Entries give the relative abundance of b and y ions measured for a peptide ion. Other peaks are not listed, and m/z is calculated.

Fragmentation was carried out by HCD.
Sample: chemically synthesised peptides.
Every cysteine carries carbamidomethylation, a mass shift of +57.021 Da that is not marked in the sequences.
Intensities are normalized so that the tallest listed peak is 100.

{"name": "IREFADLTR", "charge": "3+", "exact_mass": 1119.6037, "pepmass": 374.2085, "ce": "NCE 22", "mass_to_charge": [175.119,195.129,252.642,270.192,273.655,276.167,288.161,309.174,366.687,389.251,399.235,504.278,546.303,575.315,617.341,732.367], "height": [7,7,5,4,5,51,2,9,10,48,14,100,53,11,19,22], "ann": ["y(1)+","y(3)++","y(4)++","b(2)+","b(4)++","y(2)+","y(5)++","b(5)++","b(6)++","y(3)+","b(3)+","y(4)+","b(4)+","y(5)+","b(5)+","b(6)+"]}

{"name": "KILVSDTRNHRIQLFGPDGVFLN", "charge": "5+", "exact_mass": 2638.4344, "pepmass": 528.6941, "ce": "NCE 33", "mass_to_charge": [133.061,242.186,246.145,355.270,393.213,454.339,521.302,558.997,608.020,627.027,656.398,659.378,697.720,716.727,749.750,781.450,837.992,911.526,940.037,1046.077,1074.587,1124.121], "height": [100,9,9,5,2,2,8,12,8,38,13,1,18,63,5,2,3,4,9,8,51,13], "ann": ["y(1)+","b(2)+","y(2)+","b(3)+","y(3)+","b(4)+","b(13)+++","b(14)+++","b(15)+++","b(16)+++","b(6)+","b(17)+++","b(18)+++","b(19)+++","b(20)+++","b(13)++","b(14)++","b(15)++","b(16)++","b(18)++","b(19)++","b(20)++"]}

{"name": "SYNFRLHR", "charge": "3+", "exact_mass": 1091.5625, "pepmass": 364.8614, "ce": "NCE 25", "mass_to_charge": [175.119,251.103,291.185,312.178,364.719,421.741,425.262,503.272], "height": [10,3,1,1,10,100,2,36], "ann": ["y(1)+","b(2)+","y(4)++","y(2)+","y(5)++","y(6)++","y(3)+","y(7)++"]}

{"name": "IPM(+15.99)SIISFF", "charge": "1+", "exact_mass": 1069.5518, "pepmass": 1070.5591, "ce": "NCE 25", "mass_to_charge": [211.144,313.155,358.180,445.212,513.271,558.296,671.380,713.387,758.412,860.422,905.480,957.475], "height": [4,3,5,40,2,100,73,2,25,4,36,22], "ann": ["b(2)+","y(2)+","b(3)+","b(4)+","y(4)+","b(5)+","b(6)+","y(6)+","b(7)+","y(7)+","b(8)+","y(8)+"]}